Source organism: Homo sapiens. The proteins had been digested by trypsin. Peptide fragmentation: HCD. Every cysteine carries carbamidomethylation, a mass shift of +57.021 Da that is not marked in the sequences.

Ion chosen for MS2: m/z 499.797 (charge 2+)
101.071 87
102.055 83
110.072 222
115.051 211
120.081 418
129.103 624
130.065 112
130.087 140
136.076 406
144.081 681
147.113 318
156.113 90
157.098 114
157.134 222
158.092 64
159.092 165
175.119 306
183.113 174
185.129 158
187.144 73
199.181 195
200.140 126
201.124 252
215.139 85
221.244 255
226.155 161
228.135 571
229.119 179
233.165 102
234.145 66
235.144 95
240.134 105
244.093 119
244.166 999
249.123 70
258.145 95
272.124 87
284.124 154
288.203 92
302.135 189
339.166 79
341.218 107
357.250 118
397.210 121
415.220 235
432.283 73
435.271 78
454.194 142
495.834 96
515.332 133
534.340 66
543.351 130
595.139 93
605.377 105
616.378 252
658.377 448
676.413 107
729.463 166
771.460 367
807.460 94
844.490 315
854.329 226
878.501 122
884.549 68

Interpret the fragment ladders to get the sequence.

Precursor m/z 499.797, charge 2+, neutral mass 997.579 Da.

With water plus a proton (19.018) as the starting point, the y ladder from the C-terminus reads:
y1 147.113: +128.095 = K
y2 244.166: +97.053 = P
y3 357.250: +113.084 = L/I
y5 543.351: +186.101 = maybe S + V; order not shown
y6 658.377: +115.026 = D
y7 771.460: +113.083 = L/I
y8 884.549: +113.089 = L/I
Last y ion to MH+: 114.04 = possibly N, or G + G

b series, read from the N-terminus, beginning at a proton (1.007):
b 115.051: +114.044 = possibly N, or G + G
b 228.135: +113.084 = L/I
b 341.218: +113.083 = L/I

Result: [114.044]LLD[186.101]LPK, incomplete where a mass is shown. L is written for L/I.

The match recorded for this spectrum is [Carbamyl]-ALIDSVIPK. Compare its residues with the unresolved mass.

[Carbamyl]-A accounts for the 114.044 gap (calc. 114.043).
SV accounts for the 186.101 gap (calc. 186.100).
Total: 997.581 Da calculated, 997.579 Da from the precursor.

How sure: near certain
Fragment matches: 147.113 (y1), 244.166 (y2), 357.250 (y3), 543.351 (y5), 658.377 (y6), 771.460 (y7), 884.549 (y8), 115.051 (b1), 228.135 (b2), 341.218 (b3), 129.103 (y1-H2O), 130.087 (y1-NH3), 226.155 (y2-H2O), 200.140 (a2), 284.124 (internal DSV-H2O), 302.135 (internal DSV), 415.220 (internal IDSV)